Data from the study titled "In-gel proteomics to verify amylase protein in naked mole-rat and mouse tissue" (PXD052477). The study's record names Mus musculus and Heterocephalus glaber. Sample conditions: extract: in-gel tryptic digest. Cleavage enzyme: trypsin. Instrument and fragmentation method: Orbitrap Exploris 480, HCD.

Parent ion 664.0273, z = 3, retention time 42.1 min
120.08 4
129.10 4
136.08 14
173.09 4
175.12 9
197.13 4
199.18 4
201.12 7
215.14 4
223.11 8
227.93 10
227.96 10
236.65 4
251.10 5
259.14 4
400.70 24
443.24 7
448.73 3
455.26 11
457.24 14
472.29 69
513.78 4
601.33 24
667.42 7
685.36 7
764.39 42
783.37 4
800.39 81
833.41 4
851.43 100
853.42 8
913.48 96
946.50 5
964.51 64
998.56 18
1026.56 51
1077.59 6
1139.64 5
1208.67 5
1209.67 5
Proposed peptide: TLRGQEDLILSYEPVTR
Probability: 99%
Molecular formula: C87H144N24O29
Intensity explained: 92%
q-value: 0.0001
Source protein: Disks large homolog 2 (Dlg2, Q91XM9)
Residues: 640-656
Species: Mus musculus
Residues the ladder does not order: T1-L2, R3-E6, P14-T16
Fragment annotation:
- 136.08: imm(Y)
- 175.12: y1
- 197.13: b2-H2O
- 201.12: LS internal
- 215.14: b2
- 223.11: SY-CO internal
- 236.65: y4++
- 251.10: SY internal
- 259.14: y2-NH3
- 400.70: b7++
- 455.26: y4-NH3
- 457.24: b8++
- 472.29: y4
- 513.78: b9++
- 601.33: y5
- 685.36: b6
- 764.39: y6
- 783.37: b7-NH3
- 800.39: b7
- 833.41: y7-H2O
- 851.43: y7
- 913.48: b8
- 946.50: y8-H2O
- 964.51: y8
- 998.56: a9
- 1026.56: b9
- 1077.59: y9
- 1139.64: b10
- 1208.67: b11-H2O
- 1209.67: b11-H2O M+1